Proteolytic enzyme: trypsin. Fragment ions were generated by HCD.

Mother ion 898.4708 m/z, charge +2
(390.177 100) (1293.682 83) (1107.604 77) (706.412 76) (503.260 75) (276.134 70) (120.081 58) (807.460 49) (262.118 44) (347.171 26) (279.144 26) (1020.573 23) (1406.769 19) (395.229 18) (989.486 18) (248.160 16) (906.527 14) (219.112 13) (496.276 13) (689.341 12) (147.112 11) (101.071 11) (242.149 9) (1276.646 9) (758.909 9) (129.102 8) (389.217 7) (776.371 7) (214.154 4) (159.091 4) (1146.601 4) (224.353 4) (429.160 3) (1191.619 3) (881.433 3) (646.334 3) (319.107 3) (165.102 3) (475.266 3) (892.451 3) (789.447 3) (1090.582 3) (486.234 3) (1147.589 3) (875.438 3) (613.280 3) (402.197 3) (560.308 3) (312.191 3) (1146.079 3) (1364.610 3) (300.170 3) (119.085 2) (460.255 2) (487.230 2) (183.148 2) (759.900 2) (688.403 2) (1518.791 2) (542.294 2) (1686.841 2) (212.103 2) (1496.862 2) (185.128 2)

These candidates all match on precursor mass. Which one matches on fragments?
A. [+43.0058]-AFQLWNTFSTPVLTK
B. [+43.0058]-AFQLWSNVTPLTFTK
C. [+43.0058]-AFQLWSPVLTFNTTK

(B)

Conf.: high, 99%
Ions assigned:
mz,ion
147.112,y1
248.160,y2
395.229,y3
496.276,y4
706.412,y6
807.460,y7
906.527,y8
1020.573,y9
1107.604,y10
1293.682,y11
1406.769,y12
262.118,b2
390.177,b3
503.260,b4
689.341,b5
776.371,b6
989.486,b8
129.102,y1-H2O
688.403,y6-H2O
789.447,y7-H2O
1090.582,y10-NH3
1276.646,y11-NH3
758.909,y13-H2O(2+)
486.234,b4-NH3
475.266,a4
214.154,internal QL-CO
242.149,internal QL
276.134,internal FQ
300.170,internal LW
312.191,internal TPL
389.217,internal FQL
402.197,internal SNVT
487.230,internal WSNV
560.308,internal PLTFT
101.071,immonium Q
120.081,immonium F
159.091,immonium W